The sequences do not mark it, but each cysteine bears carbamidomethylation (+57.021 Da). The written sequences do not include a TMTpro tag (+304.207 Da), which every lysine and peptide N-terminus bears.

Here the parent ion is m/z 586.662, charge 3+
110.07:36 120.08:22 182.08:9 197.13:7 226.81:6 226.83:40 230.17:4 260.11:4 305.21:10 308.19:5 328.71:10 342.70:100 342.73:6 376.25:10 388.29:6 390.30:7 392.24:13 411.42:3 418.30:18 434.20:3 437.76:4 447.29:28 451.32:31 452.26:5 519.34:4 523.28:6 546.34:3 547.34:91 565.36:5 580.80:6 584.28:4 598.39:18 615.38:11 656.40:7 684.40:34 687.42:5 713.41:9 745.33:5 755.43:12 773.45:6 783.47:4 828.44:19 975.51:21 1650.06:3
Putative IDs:
1. IEHVFDDFK (prob. 99%)
PTMs: only the fixed ones; Monoisotopic mass: 1756.9645 Da; Stretches of unproven order: none
Ion assignments:
m/z 342.70: b(3)^2
m/z 547.34: b(2)
m/z 110.07: imm. H
m/z 684.40: b(3)
m/z 451.32: y(1)
m/z 120.08: imm. F
m/z 975.51: y(5)
m/z 828.44: y(4)
m/z 418.30: b(1)
m/z 598.39: y(2)
m/z 392.24: b(4)^2
m/z 305.21: cleaved tag
m/z 713.41: y(3)
m/z 656.40: a(3)
m/z 390.30: a(1)
m/z 580.80: b(7)^2
m/z 523.28: b(6)^2
m/z 783.47: b(4)
m/z 519.34: a(2)

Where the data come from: Proteolytic enzyme: trypsin. Spectra were acquired on Orbitrap Fusion Lumos.